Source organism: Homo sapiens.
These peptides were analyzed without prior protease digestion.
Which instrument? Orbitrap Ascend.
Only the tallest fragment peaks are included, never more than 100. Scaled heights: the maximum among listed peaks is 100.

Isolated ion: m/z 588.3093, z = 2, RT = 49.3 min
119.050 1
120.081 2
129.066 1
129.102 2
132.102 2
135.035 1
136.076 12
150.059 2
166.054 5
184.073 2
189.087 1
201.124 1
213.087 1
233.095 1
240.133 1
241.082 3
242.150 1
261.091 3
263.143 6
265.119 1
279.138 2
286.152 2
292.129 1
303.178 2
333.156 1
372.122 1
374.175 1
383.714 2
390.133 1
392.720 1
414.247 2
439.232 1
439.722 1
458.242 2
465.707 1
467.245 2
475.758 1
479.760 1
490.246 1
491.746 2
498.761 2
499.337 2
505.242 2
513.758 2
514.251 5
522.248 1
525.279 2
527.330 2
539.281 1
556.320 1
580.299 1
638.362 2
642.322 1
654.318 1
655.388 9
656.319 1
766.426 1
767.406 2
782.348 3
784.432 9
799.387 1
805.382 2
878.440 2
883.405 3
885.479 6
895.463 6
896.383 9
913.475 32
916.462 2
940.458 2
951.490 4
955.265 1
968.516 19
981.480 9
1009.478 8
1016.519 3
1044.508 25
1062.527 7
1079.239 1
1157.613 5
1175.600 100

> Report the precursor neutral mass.
The value is 1174.604 Da, the product of (m/z − 1.00728) and 2.

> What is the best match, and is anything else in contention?
REKLQEEML (secure)

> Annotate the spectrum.
132.102 -> y1; 263.143 -> y2; 286.152 -> b2; 372.122 -> internal EEM-18; 374.175 -> y3-18; 383.714 -> b6-18^2; 390.133 -> internal EEM; 392.720 -> b6^2; 414.247 -> b3; 499.337 -> a4; 513.758 -> b8-18^2; 514.251 -> b8-17^2; 527.330 -> b4; 638.362 -> b5-17; 655.388 -> b5; 766.426 -> b6-18; 767.406 -> b6-17; 784.432 -> b6; 885.479 -> a7; 895.463 -> b7-18; 913.475 -> b7; 1016.519 -> a8; 1044.508 -> b8

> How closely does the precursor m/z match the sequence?
The error is +2.1 ppm, given a calculated m/z of 588.3081.

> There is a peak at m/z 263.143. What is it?
The peak at m/z 263.143 is the ion y2, which here means the last 2 residues (ML), charge 1+.